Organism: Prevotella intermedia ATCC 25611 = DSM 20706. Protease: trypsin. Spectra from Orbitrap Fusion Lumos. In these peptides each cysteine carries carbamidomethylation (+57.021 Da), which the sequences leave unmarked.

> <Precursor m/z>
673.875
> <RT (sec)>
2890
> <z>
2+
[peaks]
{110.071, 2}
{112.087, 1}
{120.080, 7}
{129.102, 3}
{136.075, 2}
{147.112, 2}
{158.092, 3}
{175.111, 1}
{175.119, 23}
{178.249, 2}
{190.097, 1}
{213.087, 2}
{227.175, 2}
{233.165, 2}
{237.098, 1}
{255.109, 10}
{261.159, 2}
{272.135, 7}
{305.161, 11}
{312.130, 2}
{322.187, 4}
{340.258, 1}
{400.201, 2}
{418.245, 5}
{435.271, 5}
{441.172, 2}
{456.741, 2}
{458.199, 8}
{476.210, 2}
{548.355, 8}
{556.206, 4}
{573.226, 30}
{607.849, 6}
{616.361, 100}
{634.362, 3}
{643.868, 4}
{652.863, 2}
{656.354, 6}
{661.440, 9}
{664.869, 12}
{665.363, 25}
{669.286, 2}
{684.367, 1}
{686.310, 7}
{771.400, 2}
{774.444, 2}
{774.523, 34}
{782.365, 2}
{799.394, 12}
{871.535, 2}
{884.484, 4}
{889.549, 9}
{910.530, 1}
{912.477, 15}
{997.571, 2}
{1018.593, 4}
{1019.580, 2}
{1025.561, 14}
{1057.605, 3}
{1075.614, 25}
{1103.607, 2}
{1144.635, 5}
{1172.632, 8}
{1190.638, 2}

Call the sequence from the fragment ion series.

For precursor m/z 673.875 and charge 2+: neutral mass 1345.735 Da.

y series, read from the C-terminus, beginning at water plus a proton (19.018):
y1 175.119: +156.101 = R
y2 322.187: +147.068 = F
y3 435.271: +113.084 = L/I
y4 548.355: +113.084 = L/I
y5 661.440: +113.085 = L/I
y6 774.523: +113.083 = L/I
y7 889.549: +115.026 = D
y8 1018.593: +129.044 = E
y9 1075.614: +57.021 = G
Beyond the last y ion, up to the whole peptide (MH+): 271.13 = a mass that would fit D + R

b ladder, starting at 1.007 for a proton, read from the N-terminus:
b2 272.135: +271.128 = a mass that would fit D + R
b? 458.199: +186.064 = a mass that would fit W, or A + D, or E + G
b? 573.226: +115.027 = D
b? 686.310: +113.084 = L/I
b? 799.394: +113.084 = L/I
b? 912.477: +113.083 = L/I
b? 1025.561: +113.084 = L/I
b? 1172.632: +147.071 = F
Beyond the last b ion, up to the whole peptide (MH+, less water): 156.10 = R

From these steps alone: (271.128 Da)GEDLLLLFR. Each L may be isoleucine.

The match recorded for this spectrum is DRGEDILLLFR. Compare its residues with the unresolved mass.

DR weighs 271.128, for the gap of 271.128.
The whole peptide comes to 1345.735 Da, against 1345.735 measured.

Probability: 99%
Labelled peaks: 616.361 y10^2; 774.523 y6; 573.226 b5; 665.363 prec-NH3^2; 1075.614 y9; 175.119 y1; 912.477 b8; 1025.561 b9; 799.394 b7; 664.869 prec-H2O^2; 305.161 y2-NH3; 255.109 b2-NH3; 889.549 y7; 661.440 y5; 548.355 y4; 1172.632 b10; 458.199 b4; 272.135 b2; 120.080 F immonium; 686.310 b6; 607.849 y10-NH3^2; 435.271 y3; 418.245 y3-NH3; 1144.635 a10; 322.187 y2; 1018.593 y8; 884.484 a8; 1057.605 y9-H2O; 158.092 y1-NH3; 997.571 a9; 669.286 b6-NH3; 261.159 LF internal; 400.201 b7^2; 312.130 b3-NH3; 782.365 b7-NH3; 441.172 b4-NH3; 456.741 b8^2; 227.175 IL internal; 771.400 a7; 233.165 LF-CO internal; 871.535 y7-H2O; 340.258 ILL internal; 112.087 R-NH3 immonium